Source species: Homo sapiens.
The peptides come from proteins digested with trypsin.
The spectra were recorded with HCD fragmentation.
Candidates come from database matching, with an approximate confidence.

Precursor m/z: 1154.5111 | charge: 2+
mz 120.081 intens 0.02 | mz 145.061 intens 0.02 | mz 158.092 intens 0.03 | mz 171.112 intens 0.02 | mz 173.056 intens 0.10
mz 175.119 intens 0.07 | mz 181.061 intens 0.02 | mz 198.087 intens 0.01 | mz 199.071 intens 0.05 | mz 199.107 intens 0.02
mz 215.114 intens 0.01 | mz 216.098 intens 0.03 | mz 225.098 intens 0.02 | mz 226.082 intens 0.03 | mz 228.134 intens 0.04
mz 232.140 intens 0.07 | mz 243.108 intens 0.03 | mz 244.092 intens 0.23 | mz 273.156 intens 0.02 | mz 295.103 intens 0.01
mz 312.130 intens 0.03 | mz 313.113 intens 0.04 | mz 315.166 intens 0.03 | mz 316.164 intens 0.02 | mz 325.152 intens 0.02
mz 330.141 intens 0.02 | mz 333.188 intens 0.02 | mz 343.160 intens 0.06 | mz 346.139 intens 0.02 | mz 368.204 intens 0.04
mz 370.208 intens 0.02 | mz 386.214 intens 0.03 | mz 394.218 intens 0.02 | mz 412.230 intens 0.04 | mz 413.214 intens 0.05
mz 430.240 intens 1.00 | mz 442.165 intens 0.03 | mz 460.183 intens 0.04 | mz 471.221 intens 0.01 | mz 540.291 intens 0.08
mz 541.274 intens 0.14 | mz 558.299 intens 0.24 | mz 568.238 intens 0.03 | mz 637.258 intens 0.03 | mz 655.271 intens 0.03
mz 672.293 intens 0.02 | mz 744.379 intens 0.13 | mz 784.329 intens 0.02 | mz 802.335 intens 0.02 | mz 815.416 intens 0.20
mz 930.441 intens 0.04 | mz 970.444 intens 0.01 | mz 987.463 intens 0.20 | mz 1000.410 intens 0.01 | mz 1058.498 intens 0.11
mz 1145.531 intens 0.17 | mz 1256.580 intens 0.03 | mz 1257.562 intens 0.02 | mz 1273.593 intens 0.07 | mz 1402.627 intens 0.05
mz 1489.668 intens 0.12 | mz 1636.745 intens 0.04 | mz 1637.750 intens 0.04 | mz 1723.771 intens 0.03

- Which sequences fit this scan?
  1. DGAVQNSFSEQSAGDAWQPTGR, probability 0.99

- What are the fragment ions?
  120.081 -> imm. F, 145.061 -> a2, 158.092 -> y1-17, 171.112 -> internal AV, 173.056 -> b2, 175.119 -> y1, 199.107 -> internal PT, 215.114 -> y2-17, 216.098 -> a3, 226.082 -> b3-18, 228.134 -> internal VQ, 232.140 -> y2, 243.108 -> internal QN, 244.092 -> b3, 312.130 -> internal QNS-18, 315.166 -> a4, 316.164 -> y3-17, 325.152 -> b4-18, 330.141 -> internal QNS, 333.188 -> y3, 343.160 -> b4, 412.230 -> y4-18, 413.214 -> y4-17, 430.240 -> y4, 471.221 -> b5, 540.291 -> y5-18, 541.274 -> y5-17, 558.299 -> y5, 568.238 -> b6-17, 655.271 -> b7-17, 672.293 -> b7, 744.379 -> y6, 802.335 -> b8-17, 815.416 -> y7, 930.441 -> y8, 970.444 -> y9-17, 987.463 -> y9, 1058.498 -> y10, 1145.531 -> y11, 1273.593 -> y12, 1402.627 -> y13, 1489.668 -> y14, 1636.745 -> y15, 1637.750 -> y15+i, 1723.771 -> y16

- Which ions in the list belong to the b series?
  b2, b3, b4, b5 and b7.

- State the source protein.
  Zinc finger and BTB domain-containing protein 46 (ZBTB46, Q86UZ6), residues 248 to 269.

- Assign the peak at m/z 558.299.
  m/z 558.299 corresponds to y5, i.e. the last 5 residues (QPTGR), charge 1+.

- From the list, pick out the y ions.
  y1, y2, y3, y4, y5, y6, y7, y8, y9, y10, y11, y12, y13, y14, y15 and y16.